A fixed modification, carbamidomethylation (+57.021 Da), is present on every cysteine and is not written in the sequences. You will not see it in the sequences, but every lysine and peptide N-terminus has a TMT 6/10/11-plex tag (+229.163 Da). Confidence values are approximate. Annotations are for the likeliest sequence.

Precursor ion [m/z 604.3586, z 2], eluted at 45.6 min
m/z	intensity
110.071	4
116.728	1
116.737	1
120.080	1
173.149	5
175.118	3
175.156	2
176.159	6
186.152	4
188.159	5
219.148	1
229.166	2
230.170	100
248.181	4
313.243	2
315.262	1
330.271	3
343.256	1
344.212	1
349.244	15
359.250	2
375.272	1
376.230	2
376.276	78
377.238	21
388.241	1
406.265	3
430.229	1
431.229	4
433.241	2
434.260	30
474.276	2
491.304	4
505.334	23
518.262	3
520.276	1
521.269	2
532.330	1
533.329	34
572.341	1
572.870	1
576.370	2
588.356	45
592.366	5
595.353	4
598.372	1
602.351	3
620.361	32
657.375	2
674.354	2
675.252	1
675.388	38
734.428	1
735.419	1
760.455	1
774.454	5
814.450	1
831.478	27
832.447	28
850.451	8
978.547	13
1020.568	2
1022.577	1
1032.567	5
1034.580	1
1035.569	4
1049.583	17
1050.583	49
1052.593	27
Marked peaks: 120.080 Imm-F, 230.170 tag ion, 349.244 a1, 359.250 y1-NH3, 376.276 y1, 377.238 b1, 406.265 a2, 434.260 b2, 474.276 y2-NH3, 491.304 y2, 505.334 a3, 533.329 b3, 588.356 y3, 592.366 a4, 595.353 precursor-H2O 2+, 602.351 b4-H2O, 620.361 b4, 657.375 y4-H2O, 675.388 y4, 774.454 y5, 814.450 y6-NH3, 831.478 y6, 832.447 b6
Rank 1: FGVSPDK [0.99]
Modifications: only the fixed ones
Mass error: +1.0 ppm
Precursor neutral mass: 1206.703 Da
Peptide ends: one end was not made by the enzyme
Residues whose order the peaks leave open: none

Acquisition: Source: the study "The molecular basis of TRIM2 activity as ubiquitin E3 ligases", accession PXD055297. Species in the dataset: Homo sapiens and Mus musculus. Recorded for this sample: method: TMT isobaric labelling, high pH reversed-phase fractionation, nanoLC-MS/MS DDA; fraction: fraction 3. The peptides result from digestion with trypsin. For these spectra the fragmentation method was HCD.